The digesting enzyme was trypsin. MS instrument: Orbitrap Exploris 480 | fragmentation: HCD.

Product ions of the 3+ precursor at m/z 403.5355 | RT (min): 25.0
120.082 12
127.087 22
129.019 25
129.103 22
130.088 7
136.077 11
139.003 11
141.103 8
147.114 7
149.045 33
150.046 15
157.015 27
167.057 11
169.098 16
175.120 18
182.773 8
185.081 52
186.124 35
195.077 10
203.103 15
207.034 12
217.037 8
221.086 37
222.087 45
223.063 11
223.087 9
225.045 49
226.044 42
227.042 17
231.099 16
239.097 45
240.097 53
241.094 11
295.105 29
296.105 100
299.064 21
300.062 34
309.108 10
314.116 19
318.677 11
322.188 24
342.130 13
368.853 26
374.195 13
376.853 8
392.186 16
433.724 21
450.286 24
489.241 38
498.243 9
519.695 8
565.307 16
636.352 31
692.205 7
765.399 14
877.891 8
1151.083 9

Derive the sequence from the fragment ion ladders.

Precursor (3+) at m/z 403.5355: neutral mass 1207.585 Da.

y ions: C-terminus first, starting mass water plus a proton (19.018):
y1 175.120: +156.102 = R
y2 322.188: +147.068 = F
y3 450.286: +128.098 = K
y4 565.307: +115.021 = D
y5 636.352: +71.045 = A
y6 765.399: +129.047 = E
From: last y ion; to: whole peptide (MH+); difference: 443.19 = a gap, not read here

Combined: [443.19 Da]EADKFR. These steps give only the mass of each gap.

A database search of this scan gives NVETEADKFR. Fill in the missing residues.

443.19: NVET, 443.202 by calculation
Its calculated mass is 1207.583 Da, and the precursor gives 1207.585.

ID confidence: almost certain
Fragment matches:
  489.241 y8-H2O^2
  186.124 a2
  636.352 y5
  322.188 y2
  450.286 y3
  433.724 y7^2
  175.120 y1
  565.307 y4
  765.399 y6
  374.195 y6-H2O^2
  120.082 imm. F
  318.677 y5^2
  498.243 y8^2